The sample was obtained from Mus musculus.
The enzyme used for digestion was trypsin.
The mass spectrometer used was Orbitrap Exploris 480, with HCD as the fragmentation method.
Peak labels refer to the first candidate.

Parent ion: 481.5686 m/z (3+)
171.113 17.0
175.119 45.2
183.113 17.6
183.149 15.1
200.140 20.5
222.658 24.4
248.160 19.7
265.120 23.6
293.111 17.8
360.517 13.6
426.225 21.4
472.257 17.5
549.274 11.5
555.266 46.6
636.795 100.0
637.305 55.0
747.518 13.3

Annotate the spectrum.
y1 +R 175.12
y3++ +IR 222.66
y6++ +YED 426.23
y8++ +EE 555.27
y9++ +Y 636.80
b2 +GI 171.11
int. YE-CO 265.12
int. YE 293.11

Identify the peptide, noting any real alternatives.
GIYEEYEDIRR, very high